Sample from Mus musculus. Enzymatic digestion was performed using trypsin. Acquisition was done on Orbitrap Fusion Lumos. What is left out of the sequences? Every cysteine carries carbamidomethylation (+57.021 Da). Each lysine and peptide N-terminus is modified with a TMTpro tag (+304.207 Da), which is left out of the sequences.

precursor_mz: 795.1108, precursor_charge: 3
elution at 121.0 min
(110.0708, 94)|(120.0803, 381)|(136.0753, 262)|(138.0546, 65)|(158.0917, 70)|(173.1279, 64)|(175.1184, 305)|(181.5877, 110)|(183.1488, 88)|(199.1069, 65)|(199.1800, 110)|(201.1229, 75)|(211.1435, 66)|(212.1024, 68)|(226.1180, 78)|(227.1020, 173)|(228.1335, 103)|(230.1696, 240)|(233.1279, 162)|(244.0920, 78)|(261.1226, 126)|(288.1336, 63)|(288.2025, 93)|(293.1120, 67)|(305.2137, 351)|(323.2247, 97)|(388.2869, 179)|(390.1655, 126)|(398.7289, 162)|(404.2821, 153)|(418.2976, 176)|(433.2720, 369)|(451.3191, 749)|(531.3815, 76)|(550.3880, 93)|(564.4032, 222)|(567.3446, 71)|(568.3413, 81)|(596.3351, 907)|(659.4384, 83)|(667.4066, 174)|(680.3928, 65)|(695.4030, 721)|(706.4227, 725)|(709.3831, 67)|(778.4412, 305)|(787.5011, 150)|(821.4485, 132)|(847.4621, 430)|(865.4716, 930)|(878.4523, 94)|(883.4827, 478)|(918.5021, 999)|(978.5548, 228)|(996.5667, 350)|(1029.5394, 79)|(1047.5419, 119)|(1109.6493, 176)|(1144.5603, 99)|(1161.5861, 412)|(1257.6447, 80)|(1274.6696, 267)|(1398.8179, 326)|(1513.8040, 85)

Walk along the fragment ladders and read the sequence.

Precursor: m/z 795.1108; charge: 3+; neutral mass: 2382.311 Da.

y ions: C-terminus first, starting mass water plus a proton (19.018):
y1 175.1184: +156.1006 = R
y2 288.2025: +113.0841 = L/I
y? 706.4227: +418.2202 = an open gap
y? 821.4485: +115.0258 = D
y? 918.5021: +97.0536 = P
y? 1047.5419: +129.0398 = E
y? 1161.5861: +114.0442 = N
y? 1274.6696: +113.0835 = L/I
What remains between the final y ion and the whole peptide (MH+)? 1108.65 = an open gap

b ladder from the N-terminus, baseline proton = 1.007:
b1 433.2720: +432.2647 = Q with the terminal +304.21
b2 596.3351: +163.0631 = Y
b3 695.4030: +99.0679 = V
b5 883.4827: +188.0797 = a gap that fits G + M, or S + T (order open)
b6 996.5667: +113.0840 = L/I
b7 1109.6493: +113.0826 = L/I

From these steps alone: QYV[gap 188.0797]LLLNEPD[gap 418.2202]LR. Any L could be I.

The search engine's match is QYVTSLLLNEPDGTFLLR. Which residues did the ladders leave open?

188.0797: TS, 188.080 by calculation
418.2202: GTFL, 418.222 by calculation
The peptide's calculated mass is 2382.312 Da.

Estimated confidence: confident
What each peak is:
imm F	120.0803
imm Y	136.0753
y1-NH3	158.0917
internal VT-CO	173.1279
y1	175.1184
internal EP-CO	199.1069
internal VT	201.1229
internal EP	227.1020
internal LN	228.1335
internal NE	244.0920
y2	288.2025
whole tag	305.2137
b1	433.2720
a2	568.3413
b2	596.3351
a3	667.4066
b3	695.4030
y6	706.4227
b4-H2O	778.4412
y7	821.4485
b5-H2O	865.4716
b5	883.4827
y8	918.5021
b6-H2O	978.5548
b6	996.5667
y9-H2O	1029.5394
y9	1047.5419
b7	1109.6493
y10-NH3	1144.5603
y10	1161.5861
y11-NH3	1257.6447
y11	1274.6696